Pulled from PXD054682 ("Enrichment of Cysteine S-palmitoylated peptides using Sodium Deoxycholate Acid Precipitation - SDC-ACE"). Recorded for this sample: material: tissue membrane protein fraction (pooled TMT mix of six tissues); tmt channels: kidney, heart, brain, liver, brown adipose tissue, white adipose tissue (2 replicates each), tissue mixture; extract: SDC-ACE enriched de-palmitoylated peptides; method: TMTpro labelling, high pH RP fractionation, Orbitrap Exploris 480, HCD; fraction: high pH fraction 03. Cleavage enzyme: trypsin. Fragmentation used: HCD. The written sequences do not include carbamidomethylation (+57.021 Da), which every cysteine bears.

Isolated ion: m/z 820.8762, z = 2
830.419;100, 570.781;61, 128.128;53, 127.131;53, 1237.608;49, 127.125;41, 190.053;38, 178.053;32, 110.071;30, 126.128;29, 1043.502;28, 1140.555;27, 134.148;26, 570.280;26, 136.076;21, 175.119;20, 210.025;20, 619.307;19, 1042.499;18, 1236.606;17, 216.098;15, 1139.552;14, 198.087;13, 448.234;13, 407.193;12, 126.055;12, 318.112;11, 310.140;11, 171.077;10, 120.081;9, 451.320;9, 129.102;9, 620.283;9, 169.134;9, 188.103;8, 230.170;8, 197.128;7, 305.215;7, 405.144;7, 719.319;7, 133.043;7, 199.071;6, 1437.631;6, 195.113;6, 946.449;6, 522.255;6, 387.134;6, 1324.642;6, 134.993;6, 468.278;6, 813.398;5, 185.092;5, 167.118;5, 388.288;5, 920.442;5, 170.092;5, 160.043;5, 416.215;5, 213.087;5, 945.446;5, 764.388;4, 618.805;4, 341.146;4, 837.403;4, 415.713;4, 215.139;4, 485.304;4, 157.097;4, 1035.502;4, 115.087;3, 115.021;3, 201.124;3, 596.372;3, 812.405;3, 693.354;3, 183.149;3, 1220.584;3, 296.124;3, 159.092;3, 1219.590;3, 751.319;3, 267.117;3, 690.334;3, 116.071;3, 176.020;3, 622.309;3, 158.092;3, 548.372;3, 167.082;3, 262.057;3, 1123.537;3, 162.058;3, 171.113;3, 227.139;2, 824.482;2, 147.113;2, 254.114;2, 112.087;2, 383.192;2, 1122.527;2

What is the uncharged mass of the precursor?
It is 1639.738 Da, since (m/z − 1.00728) × 2 gives that value.

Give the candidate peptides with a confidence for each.
(ac)-M(ox)QSPPPDPLGDCLR (confidence 99%)

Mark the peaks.
immonium R-NH3 112.087 | immonium C(cam) 133.043 | y1-NH3 158.092 | a1 162.058 | y1 175.119 | b1 190.053 | b2-CH4SO 254.114 | internal PPD 310.140 | b2 318.112 | b3-CH4SO 341.146 | internal DPLG 383.192 | b3-H2O 387.134 | b3 405.144 | internal PPPD 407.193 | y7(2+) 415.713 | y3 448.234 | y10(2+) 570.280 | y11(2+) 618.805 | y5 620.283 | y7-H2O 812.405 | y7-NH3 813.398 | y7 830.419 | y8 945.446 | y9 1042.499 | y10-NH3 1122.527 | y10-NH3 M+1 1123.537 | y10 1139.552 | y11 1236.606

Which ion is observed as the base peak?
The peak at m/z 830.419 is the ion y7, which here means the last 7 residues (PLGDCLR), charge 1+.

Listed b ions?
b1, b2 and b3.

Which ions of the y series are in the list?
y1, y3, y5, y7, y8, y9, y10 and y11.

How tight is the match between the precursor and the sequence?
Against the calculated m/z of 820.8740, the error is +2.7 ppm.